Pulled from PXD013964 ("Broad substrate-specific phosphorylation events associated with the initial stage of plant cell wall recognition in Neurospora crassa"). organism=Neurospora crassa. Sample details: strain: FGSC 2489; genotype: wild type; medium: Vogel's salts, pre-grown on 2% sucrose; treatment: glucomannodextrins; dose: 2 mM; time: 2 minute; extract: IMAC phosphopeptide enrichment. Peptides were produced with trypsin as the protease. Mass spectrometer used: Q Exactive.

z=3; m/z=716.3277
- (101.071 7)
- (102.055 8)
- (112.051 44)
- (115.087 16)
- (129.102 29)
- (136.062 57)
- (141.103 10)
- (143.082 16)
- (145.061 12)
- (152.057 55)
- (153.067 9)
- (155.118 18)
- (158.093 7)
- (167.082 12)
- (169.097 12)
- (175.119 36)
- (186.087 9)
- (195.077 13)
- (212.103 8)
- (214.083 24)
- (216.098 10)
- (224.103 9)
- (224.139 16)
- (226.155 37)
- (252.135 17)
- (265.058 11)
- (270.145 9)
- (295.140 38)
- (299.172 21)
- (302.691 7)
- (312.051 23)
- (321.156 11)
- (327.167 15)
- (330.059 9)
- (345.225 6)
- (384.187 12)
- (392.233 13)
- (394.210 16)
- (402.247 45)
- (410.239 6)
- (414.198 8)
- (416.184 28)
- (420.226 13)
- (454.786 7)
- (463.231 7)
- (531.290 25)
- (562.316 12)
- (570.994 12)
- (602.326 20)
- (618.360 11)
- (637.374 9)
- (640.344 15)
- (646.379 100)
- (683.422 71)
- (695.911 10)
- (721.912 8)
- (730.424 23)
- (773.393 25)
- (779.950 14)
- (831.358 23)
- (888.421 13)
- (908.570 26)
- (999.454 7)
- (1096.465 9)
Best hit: AAS(+79.97)T(+79.97)VS(+79.97)VPATNPKPSKPVR
P(correct): 0.98
Modifications: phosphorylation on S3, phosphorylation on T4 and phosphorylation on S6
Molecular formula: C83H146N25O35P3
Monoisotopic mass: 2145.9626 Da
Mass error: -0.6 ppm
Explained intensity: 30%
Protein: Oxysterol binding protein (NCU10715, V5ILF2)
Protein positions: 159-177
Taxon: Neurospora crassa
Peak identities:
- a2, 115.087
- b2, 143.082
- y1-17, 158.093
- y1, 175.119
- b3-98, 212.103
- internal-PAT-18, 252.135
- internal-PAT, 270.145
- internal-PATN, 384.187
- internal-PKPS, 410.239
- y8^2, 454.786
- y12-18^2, 637.374
- y12^2, 646.379
- y6, 683.422
- y13^2, 695.911
- y14-98^2, 730.424
- y8, 908.570